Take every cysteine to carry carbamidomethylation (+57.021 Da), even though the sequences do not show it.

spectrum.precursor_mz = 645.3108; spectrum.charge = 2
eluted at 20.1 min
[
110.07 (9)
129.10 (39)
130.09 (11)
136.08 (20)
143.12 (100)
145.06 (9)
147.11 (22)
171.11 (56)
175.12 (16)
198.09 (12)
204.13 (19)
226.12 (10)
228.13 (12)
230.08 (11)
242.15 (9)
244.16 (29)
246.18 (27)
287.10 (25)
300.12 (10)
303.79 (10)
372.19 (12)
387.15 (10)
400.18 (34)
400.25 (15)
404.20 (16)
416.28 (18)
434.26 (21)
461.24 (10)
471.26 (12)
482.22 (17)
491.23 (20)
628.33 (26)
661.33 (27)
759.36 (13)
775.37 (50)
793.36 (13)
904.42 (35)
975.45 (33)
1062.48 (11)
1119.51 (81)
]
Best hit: AVGSAENGLSCPK 0.99
Modifications: only the fixed ones | Chemical formula: C52H88N16O20S | Calculated monoisotopic mass: 1288.6082 Da | Error: -0.9 ppm | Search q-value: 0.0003 | Protein: Ficolin-2-like (LOC116295107, A0A6P8I1D3) | Protein positions: 62-74 | Neutral mass: 1288.607 Da | Order taken from the database: A1-V2, G8-L9
Ion assignments:
143.12: a2
1119.51: y11
171.11: b2
775.37: y7
129.10: y1-H2O
904.42: y8
975.45: y9
244.16: y2
661.33: y6
147.11: y1
491.23: y4
404.20: y3
372.19: internal NGLS
228.13: b3
130.09: y1-NH3
1062.48: y10
145.06: internal GS

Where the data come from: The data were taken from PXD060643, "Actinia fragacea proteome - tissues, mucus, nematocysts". The sample was sourced from Actinia fragacea. Sample conditions: material: nematocysts; extract: SDT buffer protein extract, trypsin digest. The digestion used trypsin. The instrument in this experiment was Q Exactive HF.